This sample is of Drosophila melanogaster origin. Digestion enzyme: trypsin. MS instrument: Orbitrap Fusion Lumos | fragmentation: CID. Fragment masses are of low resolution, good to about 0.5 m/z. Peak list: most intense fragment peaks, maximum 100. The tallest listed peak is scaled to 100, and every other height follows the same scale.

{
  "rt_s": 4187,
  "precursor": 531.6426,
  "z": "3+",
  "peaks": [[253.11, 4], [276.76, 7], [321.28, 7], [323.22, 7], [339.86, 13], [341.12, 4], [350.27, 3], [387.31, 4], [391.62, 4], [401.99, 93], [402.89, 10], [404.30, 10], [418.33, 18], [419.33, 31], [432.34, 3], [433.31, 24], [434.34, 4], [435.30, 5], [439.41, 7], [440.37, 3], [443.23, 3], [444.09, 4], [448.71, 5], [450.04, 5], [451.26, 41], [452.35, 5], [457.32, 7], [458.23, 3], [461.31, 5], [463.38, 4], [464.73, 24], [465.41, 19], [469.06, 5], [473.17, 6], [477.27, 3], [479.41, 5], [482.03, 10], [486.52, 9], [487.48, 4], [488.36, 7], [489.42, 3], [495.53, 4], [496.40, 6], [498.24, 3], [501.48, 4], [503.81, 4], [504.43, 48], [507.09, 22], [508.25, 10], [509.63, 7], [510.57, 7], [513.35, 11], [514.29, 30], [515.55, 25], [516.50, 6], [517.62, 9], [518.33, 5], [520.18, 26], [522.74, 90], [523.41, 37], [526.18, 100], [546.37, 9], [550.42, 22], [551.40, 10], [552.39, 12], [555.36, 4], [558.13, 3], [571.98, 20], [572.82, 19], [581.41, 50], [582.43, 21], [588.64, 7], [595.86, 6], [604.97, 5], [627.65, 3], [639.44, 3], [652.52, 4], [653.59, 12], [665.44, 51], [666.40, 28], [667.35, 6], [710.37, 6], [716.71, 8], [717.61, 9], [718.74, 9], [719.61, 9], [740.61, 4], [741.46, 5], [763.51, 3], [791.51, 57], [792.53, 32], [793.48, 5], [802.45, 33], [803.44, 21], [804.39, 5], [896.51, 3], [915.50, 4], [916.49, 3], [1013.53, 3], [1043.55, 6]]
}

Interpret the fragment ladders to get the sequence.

The precursor, m/z 531.6426 with charge state 3+, has neutral mass 1591.906 Da.

The y ions, taken from the C-terminus, build up from water plus a proton (19.018):
y? 451.26: +432.24 = a gap consistent with K(+304.21)
y? 550.42: +99.16 = V
y? 665.44: +115.02 = D
y? 802.45: +137.01 = H
y? 915.50: +113.05 = L/I
How far from the last y ion to MH+? 677.41 = a gap of unknown composition

b ions, from the N-terminus, starting at a proton (1.007):
b1 418.33: +417.32 = L/I with the terminal +304.21
b2 581.41: +163.08 = Y
b4 791.51: +210.10 = a gap that fits L/I + P (order open)
b6 1043.55: +252.04 = a gap that fits D + H (order open)

The complement of y 915.50 lies 97.01 from b 581.41: P

The steps fix [TMTpro]-LYPLHDV[432.24], where a mass stands for residues that they leave open. L is written for L/I.

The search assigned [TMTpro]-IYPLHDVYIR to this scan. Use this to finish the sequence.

432.24: YIR, 432.249 by calculation
Peptide mass: 1591.905 Da (calculated).

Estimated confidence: firm
Marked peaks: b3²⁺ at 339.86, y6²⁺ at 401.99, b1 at 418.33, y3-H2O at 433.31, y3 at 451.26, y3 M+1 at 452.35, b5²⁺ at 464.73, y8²⁺ at 507.09, b6-H2O²⁺ at 513.35, b6²⁺ at 522.74, y4 at 550.42, y4 M+1 at 551.40, b7²⁺ at 571.98, b2 at 581.41, b2 M+1 at 582.43, b8²⁺ at 653.59, y5 at 665.44, y5 M+1 at 666.40, b4 at 791.51, b4 M+1 at 792.53, y6 at 802.45, y6 M+1 at 803.44, y7 at 915.50, b6 at 1043.55